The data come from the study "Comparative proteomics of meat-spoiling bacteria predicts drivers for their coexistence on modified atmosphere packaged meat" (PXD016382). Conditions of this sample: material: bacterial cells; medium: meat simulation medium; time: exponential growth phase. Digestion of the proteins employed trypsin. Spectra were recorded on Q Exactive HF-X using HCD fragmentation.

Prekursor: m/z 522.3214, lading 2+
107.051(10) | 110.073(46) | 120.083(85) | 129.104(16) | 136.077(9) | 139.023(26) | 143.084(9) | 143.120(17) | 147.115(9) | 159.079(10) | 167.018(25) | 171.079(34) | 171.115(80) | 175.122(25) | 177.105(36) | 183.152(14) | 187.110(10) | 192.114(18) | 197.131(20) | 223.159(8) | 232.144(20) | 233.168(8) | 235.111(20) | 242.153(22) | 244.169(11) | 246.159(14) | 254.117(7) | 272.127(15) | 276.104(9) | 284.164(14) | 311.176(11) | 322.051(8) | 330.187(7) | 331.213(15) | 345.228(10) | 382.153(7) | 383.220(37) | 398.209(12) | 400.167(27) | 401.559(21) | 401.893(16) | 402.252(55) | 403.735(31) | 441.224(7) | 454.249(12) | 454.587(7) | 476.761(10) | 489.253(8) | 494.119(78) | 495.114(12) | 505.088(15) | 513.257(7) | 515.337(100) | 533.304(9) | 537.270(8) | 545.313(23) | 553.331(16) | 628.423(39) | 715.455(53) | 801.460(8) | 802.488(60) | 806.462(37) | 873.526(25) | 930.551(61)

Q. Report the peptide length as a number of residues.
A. Residues: 11.

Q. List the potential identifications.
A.
  LGASSIIAVGR, probability 0.99

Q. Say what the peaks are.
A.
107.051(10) [unassigned] | 110.073(46) [unassigned] | 120.083(85) [unassigned] | 129.104(16) [unassigned] | 136.077(9) [unassigned] | 139.023(26) [unassigned] | 143.084(9) [unassigned] | 143.120(17) [a2] | 147.115(9) [unassigned] | 159.079(10) [unassigned] | 167.018(25) [unassigned] | 171.079(34) [unassigned] | 171.115(80) [b2] | 175.122(25) [y1] | 177.105(36) [unassigned] | 183.152(14) [unassigned] | 187.110(10) [unassigned] | 192.114(18) [unassigned] | 197.131(20) [unassigned] | 223.159(8) [unassigned] | 232.144(20) [y2] | 233.168(8) [unassigned] | 235.111(20) [unassigned] | 242.153(22) [b3] | 244.169(11) [unassigned] | 246.159(14) [unassigned] | 254.117(7) [unassigned] | 272.127(15) [unassigned] | 276.104(9) [unassigned] | 284.164(14) [unassigned] | 311.176(11) [b4-H2O] | 322.051(8) [unassigned] | 330.187(7) [unassigned] | 331.213(15) [y3] | 345.228(10) [unassigned] | 382.153(7) [unassigned] | 383.220(37) [unassigned] | 398.209(12) [b5-H2O] | 400.167(27) [unassigned] | 401.559(21) [unassigned] | 401.893(16) [unassigned] | 402.252(55) [y4] | 403.735(31) [unassigned] | 441.224(7) [unassigned] | 454.249(12) [unassigned] | 454.587(7) [unassigned] | 476.761(10) [unassigned] | 489.253(8) [unassigned] | 494.119(78) [unassigned] | 495.114(12) [unassigned] | 505.088(15) [unassigned] | 513.257(7) [unassigned] | 515.337(100) [y5] | 533.304(9) [unassigned] | 537.270(8) [unassigned] | 545.313(23) [unassigned] | 553.331(16) [unassigned] | 628.423(39) [y6] | 715.455(53) [y7] | 801.460(8) [unassigned] | 802.488(60) [y8] | 806.462(37) [unassigned] | 873.526(25) [y9] | 930.551(61) [y10]

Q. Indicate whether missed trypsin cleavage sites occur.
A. None present.